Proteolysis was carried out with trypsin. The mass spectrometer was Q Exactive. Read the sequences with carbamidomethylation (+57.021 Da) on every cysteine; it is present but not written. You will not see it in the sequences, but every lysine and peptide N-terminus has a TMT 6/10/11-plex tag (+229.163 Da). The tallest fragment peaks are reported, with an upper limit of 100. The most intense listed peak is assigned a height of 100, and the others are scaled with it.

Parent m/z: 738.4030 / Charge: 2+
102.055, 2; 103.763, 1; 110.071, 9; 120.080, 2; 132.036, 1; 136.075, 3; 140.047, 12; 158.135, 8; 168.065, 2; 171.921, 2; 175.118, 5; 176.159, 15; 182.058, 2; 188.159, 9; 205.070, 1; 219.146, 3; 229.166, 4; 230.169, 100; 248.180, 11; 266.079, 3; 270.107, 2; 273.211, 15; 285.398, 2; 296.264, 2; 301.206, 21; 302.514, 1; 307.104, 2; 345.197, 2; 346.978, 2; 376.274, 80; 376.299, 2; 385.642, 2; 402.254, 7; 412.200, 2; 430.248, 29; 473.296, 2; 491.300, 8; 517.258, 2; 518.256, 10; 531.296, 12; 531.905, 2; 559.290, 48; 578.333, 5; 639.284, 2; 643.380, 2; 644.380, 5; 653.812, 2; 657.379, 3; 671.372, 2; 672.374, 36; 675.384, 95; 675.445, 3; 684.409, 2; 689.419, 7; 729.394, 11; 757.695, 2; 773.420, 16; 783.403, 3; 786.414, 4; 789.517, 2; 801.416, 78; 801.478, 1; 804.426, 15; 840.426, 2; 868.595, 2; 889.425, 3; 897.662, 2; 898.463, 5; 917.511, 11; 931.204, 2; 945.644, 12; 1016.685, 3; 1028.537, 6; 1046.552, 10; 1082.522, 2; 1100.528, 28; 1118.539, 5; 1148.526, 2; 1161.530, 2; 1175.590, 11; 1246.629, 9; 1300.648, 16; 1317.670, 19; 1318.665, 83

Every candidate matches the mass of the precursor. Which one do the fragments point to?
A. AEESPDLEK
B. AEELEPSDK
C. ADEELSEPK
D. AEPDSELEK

Answer B: AEELEPSDK. b and y ions matched to peaks: 8 for A, 15 for B, 4 for C and 6 for D.

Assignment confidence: 99%
Fragment assignments: 102.055: immonium E, 230.169: whole tag, 273.211: a(1), 301.206: b(1), 376.274: y(1), 402.254: a(2), 430.248: b(2), 491.300: y(2), 531.296: a(3), 559.290: b(3), 578.333: y(3), 644.380: a(4), 657.379: y(4)-H2O, 672.374: b(4), 675.384: y(4), 729.394: p-H2O(2+), 773.420: a(5), 783.403: b(5)-H2O, 786.414: y(5)-H2O, 801.416: b(5), 804.426: y(5), 898.463: b(6), 917.511: y(6), 1028.537: y(7)-H2O, 1046.552: y(7), 1082.522: b(8)-H2O, 1100.528: b(8), 1175.590: y(8)